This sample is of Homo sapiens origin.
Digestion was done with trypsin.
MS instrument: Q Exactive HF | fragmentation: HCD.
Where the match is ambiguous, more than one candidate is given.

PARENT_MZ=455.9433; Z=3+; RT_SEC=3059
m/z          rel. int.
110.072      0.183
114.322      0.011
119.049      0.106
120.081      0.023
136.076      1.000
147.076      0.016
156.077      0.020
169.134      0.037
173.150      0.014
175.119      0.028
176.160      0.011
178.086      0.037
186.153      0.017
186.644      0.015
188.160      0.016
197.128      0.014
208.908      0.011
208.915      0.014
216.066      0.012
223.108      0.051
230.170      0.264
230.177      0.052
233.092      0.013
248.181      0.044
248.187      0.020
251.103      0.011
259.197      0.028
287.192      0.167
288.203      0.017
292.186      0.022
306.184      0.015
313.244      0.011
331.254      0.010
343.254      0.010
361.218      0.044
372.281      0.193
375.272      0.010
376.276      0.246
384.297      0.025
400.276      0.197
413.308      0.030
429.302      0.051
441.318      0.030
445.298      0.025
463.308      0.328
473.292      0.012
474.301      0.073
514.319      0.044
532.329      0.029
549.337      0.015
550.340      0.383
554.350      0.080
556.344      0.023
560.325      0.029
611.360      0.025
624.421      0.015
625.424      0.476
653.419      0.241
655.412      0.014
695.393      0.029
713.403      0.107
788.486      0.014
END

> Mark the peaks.
376.276 is y1 +K[+229.1629] | 463.308 is y2 +S | 550.340 is y3 +S | 713.403 is y4 +Y | 287.192 is b1 +[+229.1629]-G | 400.276 is b2 +I | 554.350 is b4 +GP | 653.419 is b5 +V | 445.298 is y2-H2O | 532.329 is y3-H2O | 695.393 is y4-H2O | 259.197 is a1 | 372.281 is a2 | 429.302 is a3 | 625.424 is a5 | 169.134 is int(PV-CO) | 197.128 is int(PV) | 223.108 is int(YS-CO) | 233.092 is int(YS-H2O) | 251.103 is int(YS) | 136.076 is Imm-Y | 230.170 is tag ion

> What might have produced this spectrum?
[+229.1629]-GIGPVYSSK[+229.1629] (confidence 99%)

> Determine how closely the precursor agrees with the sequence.
Calculated m/z: 455.9429; error: +0.8 ppm.